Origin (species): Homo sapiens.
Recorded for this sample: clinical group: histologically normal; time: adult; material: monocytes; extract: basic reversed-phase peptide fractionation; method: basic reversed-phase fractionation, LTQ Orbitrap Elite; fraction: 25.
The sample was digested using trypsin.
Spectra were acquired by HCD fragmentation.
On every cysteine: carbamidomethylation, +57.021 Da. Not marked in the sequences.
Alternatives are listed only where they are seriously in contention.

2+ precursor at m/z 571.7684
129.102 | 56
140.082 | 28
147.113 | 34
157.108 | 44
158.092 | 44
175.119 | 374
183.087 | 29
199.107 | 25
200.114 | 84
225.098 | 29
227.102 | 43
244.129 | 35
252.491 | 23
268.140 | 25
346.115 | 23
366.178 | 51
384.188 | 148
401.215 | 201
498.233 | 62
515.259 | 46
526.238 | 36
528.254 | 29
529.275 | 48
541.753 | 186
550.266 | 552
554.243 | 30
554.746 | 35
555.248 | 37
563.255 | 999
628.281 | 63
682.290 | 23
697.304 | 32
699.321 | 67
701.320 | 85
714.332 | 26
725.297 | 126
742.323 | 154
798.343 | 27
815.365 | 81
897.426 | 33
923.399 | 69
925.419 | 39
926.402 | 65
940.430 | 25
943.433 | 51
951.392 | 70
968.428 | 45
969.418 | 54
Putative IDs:
1) [Carbamyl]-RQNEGNPER (prob. 99%)
Molecular formula: C43H71N19O18
Monoisotopic mass: 1141.5224 Da
Intensity explained: 66%
Organism: Homo sapiens
Observed mass: 1141.522 Da
Residues whose order the peaks leave open: E4-G5, P7-E8
Marked peaks:
* 157.108 = y1-H2O
* 158.092 = y1-NH3
* 175.119 = y1
* 199.107 = int PE-CO
* 200.114 = b1
* 227.102 = int PE
* 384.188 = y3-NH3
* 401.215 = y3
* 498.233 = y4-NH3
* 515.259 = y4
* 555.248 = y5-NH3
* 563.255 = precursor-NH3++
* 628.281 = b5
* 701.320 = y6
* 714.332 = a6
* 725.297 = b6-NH3
* 742.323 = b6
* 798.343 = y7-NH3
* 815.365 = y7
* 925.419 = y8-H2O
* 926.402 = y8-NH3
* 940.430 = a8
* 943.433 = y8
* 951.392 = b8-NH3
* 968.428 = b8